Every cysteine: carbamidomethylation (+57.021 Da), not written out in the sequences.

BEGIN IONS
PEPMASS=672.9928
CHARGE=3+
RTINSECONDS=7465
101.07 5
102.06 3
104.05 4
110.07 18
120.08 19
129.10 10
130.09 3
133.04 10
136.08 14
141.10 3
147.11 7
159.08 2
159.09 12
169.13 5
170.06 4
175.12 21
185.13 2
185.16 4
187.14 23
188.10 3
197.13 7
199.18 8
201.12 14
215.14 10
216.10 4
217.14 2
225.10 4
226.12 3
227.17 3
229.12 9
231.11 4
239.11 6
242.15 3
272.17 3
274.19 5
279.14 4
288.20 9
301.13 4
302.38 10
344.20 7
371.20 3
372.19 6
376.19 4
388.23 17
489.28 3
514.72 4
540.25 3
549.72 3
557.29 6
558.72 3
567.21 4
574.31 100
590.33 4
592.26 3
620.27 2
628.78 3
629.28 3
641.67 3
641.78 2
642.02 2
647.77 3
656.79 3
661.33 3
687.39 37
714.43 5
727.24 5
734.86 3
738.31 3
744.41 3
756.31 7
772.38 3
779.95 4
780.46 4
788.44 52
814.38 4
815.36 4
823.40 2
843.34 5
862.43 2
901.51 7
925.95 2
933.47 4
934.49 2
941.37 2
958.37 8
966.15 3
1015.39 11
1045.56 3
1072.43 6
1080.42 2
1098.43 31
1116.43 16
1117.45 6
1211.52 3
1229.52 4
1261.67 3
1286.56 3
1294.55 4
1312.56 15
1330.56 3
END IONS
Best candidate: (-17.03)-QFICSHSDGTLTIWNVR
Probability correct: 99%
Elemental formula: C89H133N25O27S
Theoretical neutral mass: 2015.9523 Da
Precursor mass error: +2.1 ppm
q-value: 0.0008
Order not fixed by the main ion series: Q1-I3, C4-H6
Explained peaks:
| m/z | ion |
|---|---|
| 101.07 | Imm-Q |
| 110.07 | Imm-H |
| 120.08 | Imm-F |
| 133.04 | Imm-C(cam) |
| 159.08 | int. GT |
| 159.09 | Imm-W |
| 175.12 | y1 |
| 187.14 | int. TL-CO |
| 197.13 | int. TL-H2O |
| 215.14 | int. TL |
| 225.10 | int. SH |
| 231.11 | a2 |
| 274.19 | y2 |
| 279.14 | y4-NH3²⁺ |
| 301.13 | int. WN |
| 344.20 | y5²⁺ |
| 371.20 | y3-NH3 |
| 372.19 | b3 |
| 388.23 | y3 |
| 549.72 | b10-H2O²⁺ |
| 557.29 | y4-NH3 |
| 558.72 | b10²⁺ |
| 574.31 | y4 |
| 656.79 | b12-H2O²⁺ |
| 687.39 | y5 |
| 734.86 | y13-NH3²⁺ |
| 738.31 | b6-H2O |
| 756.31 | b6 |
| 788.44 | y6 |
| 814.38 | y14-H2O²⁺ |
| 815.36 | b14²⁺ |
| 823.40 | y14²⁺ |
| 843.34 | b7 |
| 901.51 | y7 |
| 958.37 | b8 |
| 1015.39 | b9 |
| 1098.43 | b10-H2O |
| 1116.43 | b10 |
| 1117.45 | b10 M+1 |
| 1211.52 | b11-H2O |
| 1229.52 | b11 |
| 1261.67 | y11 |
| 1312.56 | b12-H2O |
| 1330.56 | b12 |

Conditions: Species in the dataset: Mus musculus and Rattus norvegicus. Recorded for this sample: material: brain membrane fraction; treatment: none (input membranes); method: Q Exactive HF-X, HCD top25. The proteins had been digested by trypsin. The peptide ions were fragmented by HCD.